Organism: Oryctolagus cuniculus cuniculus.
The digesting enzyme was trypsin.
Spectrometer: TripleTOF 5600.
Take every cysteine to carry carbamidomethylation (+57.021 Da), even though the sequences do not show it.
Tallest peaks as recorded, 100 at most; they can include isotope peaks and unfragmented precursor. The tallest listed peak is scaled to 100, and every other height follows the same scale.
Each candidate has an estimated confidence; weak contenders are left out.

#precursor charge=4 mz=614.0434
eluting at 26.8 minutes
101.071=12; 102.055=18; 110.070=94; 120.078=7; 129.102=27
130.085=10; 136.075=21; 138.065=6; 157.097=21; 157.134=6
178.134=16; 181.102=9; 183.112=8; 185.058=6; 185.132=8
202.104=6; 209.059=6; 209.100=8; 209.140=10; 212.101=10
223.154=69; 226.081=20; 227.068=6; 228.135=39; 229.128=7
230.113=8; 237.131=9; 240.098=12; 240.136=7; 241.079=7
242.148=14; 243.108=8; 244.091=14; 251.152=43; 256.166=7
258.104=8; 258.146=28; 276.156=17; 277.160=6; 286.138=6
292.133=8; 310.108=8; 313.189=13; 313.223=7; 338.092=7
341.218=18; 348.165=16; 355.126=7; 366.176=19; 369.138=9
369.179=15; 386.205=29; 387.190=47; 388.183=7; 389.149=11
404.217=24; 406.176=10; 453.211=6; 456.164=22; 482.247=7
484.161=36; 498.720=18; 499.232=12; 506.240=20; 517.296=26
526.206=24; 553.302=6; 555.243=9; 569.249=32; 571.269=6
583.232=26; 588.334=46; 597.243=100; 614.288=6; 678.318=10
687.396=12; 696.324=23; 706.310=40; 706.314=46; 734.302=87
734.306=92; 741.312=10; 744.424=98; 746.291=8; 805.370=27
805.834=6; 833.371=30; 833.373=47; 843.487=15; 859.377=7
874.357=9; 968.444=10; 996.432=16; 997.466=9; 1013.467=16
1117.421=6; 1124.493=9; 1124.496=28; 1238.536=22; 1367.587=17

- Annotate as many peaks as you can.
  Imm-Q = 101.071, Imm-E = 102.055, Imm-H = 110.070, y1-H2O = 129.102, y1-NH3 = 130.085, Imm-Y = 136.075, internal VG = 157.097, a2 = 223.154, internal NE-H2O = 226.081, internal GVA = 228.135, internal LQ = 242.148, internal QN = 243.108, internal NE = 244.091, b2 = 251.152, internal VGV = 256.166, y2-H2O = 258.146, y2 = 276.156, y2 isotope = 277.160, internal EVG = 286.138, internal ALQ = 313.189, internal GVAL = 341.218, b3-H2O = 348.165, b3 = 366.176, y3-H2O = 386.205, y3-NH3 = 387.190, internal IDC = 389.149, y3 = 404.217, internal DCAH = 484.161, b8 2+ = 498.720, y4 = 517.296, b4 = 526.206, a5 = 569.249, y5 = 588.334, b5 = 597.243, y6 = 687.396, a6 = 706.310, b6 = 734.306, b12 2+ = 741.312, y7 = 744.424, a7 = 805.370, b13 2+ = 805.834, b7 = 833.373, y8 = 843.487, a8 = 968.444, b8 = 996.432, b9 = 1124.493, b10 = 1238.536, b11 = 1367.587

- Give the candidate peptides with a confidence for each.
  * HIDCAHVYQNENEVGVALQEK [almost certain]